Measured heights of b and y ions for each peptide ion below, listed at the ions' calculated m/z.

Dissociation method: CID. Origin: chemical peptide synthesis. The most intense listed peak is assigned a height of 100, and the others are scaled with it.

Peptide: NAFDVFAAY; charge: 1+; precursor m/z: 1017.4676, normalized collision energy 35
448.183	2	b4
471.224	2	y4
547.251	11	b5
570.292	1	y5
685.319	1	y6
694.320	16	b6
765.357	34	b7
832.388	2	y7
836.394	100	b8

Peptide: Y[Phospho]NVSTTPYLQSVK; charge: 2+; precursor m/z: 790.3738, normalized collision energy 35
333.213	5	y3
358.080	20	b2
369.213	1	y6++
457.148	48	b3
461.272	9	y4
468.263	1	y8++
544.180	9	b4
562.303	2	y10++
574.356	8	y5
611.838	3	y11++
645.228	8	b5
668.859	8	y12++
737.419	6	y6
746.276	33	b6
834.472	100	y7
843.328	1	b7
935.520	56	y8
1006.392	3	b8
1036.567	26	y9
1119.476	5	b9
1123.599	68	y10
1222.668	10	y11
1247.534	8	b10
1433.635	5	b12

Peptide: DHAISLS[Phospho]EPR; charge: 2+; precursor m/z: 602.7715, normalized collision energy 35
175.119	5	y1
253.093	57	b2
262.627	2	b5++
272.172	56	y2
319.169	2	b6++
324.130	57	b3
341.152	4	y5++
384.668	3	y6++
401.214	14	y3
402.668	3	b7++
437.214	53	b4
441.210	1	y7++
515.716	5	b9++
524.246	16	b5
545.258	100	y9++
568.213	25	y4
637.330	8	b6
681.297	11	y5
768.329	45	y6
804.329	3	b7
881.413	25	y7
933.371	8	b8
952.450	35	y8
1030.424	6	b9

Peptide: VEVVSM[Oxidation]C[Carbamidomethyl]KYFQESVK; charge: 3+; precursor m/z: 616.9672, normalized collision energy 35
229.118	9	b2
328.187	4	b3
427.255	1	b4
590.314	1	y5
594.790	2	y9++
668.307	2	y10++
711.823	16	y11++
737.383	2	y6
761.357	29	y12++
810.892	100	y13++
875.413	10	y14++
900.446	1	y7

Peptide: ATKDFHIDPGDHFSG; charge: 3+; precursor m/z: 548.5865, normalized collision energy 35
173.092	3	b2
301.187	5	b3
310.140	6	y3
350.674	26	b6++
358.654	10	y7++
407.216	21	b7++
416.214	39	b4
447.199	8	y4
464.730	100	b8++
472.709	5	y9++
513.256	18	b9++
562.226	6	y5
563.282	3	b5
599.280	15	b11++
614.773	32	y11++
619.247	6	y6
667.810	89	b12++
672.286	16	y12++
700.341	24	b6
716.300	90	y7
736.334	32	y13++
741.344	27	b13++
784.860	13	b14++
786.857	3	y14++
813.425	6	b7
831.327	18	y8
928.452	8	b8
944.411	6	y9

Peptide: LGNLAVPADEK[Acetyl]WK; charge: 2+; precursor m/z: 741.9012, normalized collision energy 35
285.156	2	b3
398.240	2	b4
469.277	7	b5
568.345	23	b6
632.340	2	y4
915.457	100	y7
1014.525	20	y8
1085.563	11	y9
1336.690	1	b12

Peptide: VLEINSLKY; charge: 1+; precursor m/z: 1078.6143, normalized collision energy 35
310.176	7	y2
342.202	19	b3
423.260	6	y3
455.286	24	b4
510.292	41	y4
569.329	18	b5
624.335	58	y5
656.361	100	b6
737.419	78	y6
769.445	75	b7
866.462	45	y7
897.540	27	b8
979.546	6	y8

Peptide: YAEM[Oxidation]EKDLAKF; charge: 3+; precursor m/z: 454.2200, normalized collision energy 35
166.086	5	y1
235.108	14	b2
239.655	1	y4++
294.181	2	y2
361.216	2	y6++
365.218	5	y3
384.665	2	b6++
425.737	2	y7++
442.179	8	b7++
478.302	5	y4
499.255	8	y8++
563.776	100	y9++
593.329	5	y5
598.287	7	b10++
599.295	65	y10++
640.228	2	b5
1067.471	3	b9

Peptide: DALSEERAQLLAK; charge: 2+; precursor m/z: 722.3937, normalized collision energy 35
218.150	8	y2
300.155	3	b3
331.234	10	y3
387.187	2	b4
444.318	9	y4
464.782	5	y8++
500.738	6	b9++
529.304	3	y9++
557.280	21	b10++
572.377	12	y5
613.822	6	b11++
629.362	15	y11++
643.414	6	y6
645.273	2	b6
649.341	3	b12++
664.880	100	y12++
799.515	16	y7
801.374	7	b7
872.411	9	b8
928.557	13	y8
1000.469	32	b9
1057.600	6	y9
1113.553	42	b10
1144.632	16	y10
1226.638	57	b11
1257.716	2	y11
1297.675	53	b12